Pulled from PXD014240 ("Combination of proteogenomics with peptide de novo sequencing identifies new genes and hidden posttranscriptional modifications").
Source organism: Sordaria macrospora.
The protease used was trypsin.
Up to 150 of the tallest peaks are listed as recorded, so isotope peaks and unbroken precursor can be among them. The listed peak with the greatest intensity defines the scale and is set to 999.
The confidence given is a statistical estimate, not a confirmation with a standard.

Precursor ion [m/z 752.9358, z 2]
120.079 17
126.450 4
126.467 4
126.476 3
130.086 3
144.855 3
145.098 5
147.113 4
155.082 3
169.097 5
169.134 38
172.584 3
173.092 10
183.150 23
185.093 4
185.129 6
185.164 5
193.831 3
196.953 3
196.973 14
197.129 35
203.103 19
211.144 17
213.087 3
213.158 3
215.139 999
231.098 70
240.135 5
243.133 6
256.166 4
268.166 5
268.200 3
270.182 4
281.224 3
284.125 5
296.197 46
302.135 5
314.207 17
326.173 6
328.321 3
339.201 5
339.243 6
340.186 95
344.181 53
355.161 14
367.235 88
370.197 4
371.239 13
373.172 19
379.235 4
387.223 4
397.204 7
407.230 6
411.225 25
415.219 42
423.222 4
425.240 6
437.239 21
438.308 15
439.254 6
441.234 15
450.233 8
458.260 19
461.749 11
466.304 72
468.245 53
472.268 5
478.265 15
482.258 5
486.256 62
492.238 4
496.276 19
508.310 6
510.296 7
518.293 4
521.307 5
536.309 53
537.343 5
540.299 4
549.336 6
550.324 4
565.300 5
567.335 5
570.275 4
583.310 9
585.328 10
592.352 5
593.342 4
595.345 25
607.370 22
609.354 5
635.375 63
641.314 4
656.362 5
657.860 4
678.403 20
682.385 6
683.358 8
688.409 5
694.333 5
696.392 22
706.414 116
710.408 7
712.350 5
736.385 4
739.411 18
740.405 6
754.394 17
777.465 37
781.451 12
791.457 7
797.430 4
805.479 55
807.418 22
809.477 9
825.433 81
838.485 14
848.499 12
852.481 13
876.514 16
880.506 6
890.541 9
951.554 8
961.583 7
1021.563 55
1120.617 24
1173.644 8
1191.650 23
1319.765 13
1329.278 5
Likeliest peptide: TELAAPIEPVVAVPV
Confidence in the match: 99%
Formula: C70H117N15O21
Calculated monoisotopic mass: 1503.8548 Da
Precursor error: +1.5 ppm
Intensity explained: 70%
Backbone bonds with an ion: 11 of 14
Measured neutral mass: 1503.857 Da
Cleavage: one end was not made by the enzyme
Residues whose order the peaks leave open: T1-E2, P9-V10, P14-V15
Fragment annotation: y2 215.139 | y3 314.207 | y8 809.477 | b2 231.098 | b3 344.181 | b4 415.219 | b5 486.256 | b6 583.310 | b7 696.392 | b8 825.433 | b10 1021.563 | b11 1120.617 | y2-H2O 197.129 | y3-H2O 296.197 | y4-H2O 367.235 | b2-H2O 213.087 | b3-H2O 326.173 | b4-H2O 397.204 | b5-H2O 468.245 | b6-H2O 565.300 | b8-H2O 807.418 | b12-H2O 1173.644 | a2 203.103 | a4 387.223 | a5 458.260 | AP internal 169.097 | PI-CO internal 183.150 | LA internal 185.129 | PI internal 211.144 | AAP internal 240.135 | EL internal 243.133 | LAA internal 256.166 | AVP internal 268.166 | VVA internal 270.182 | PIE internal 340.186 | APIE internal 411.225 | EPVV internal 425.240 | PIEP internal 437.239 | IEPV internal 439.254 | PVVAV internal 466.304 | PIEPV internal 536.309 | PIEPVV internal 635.375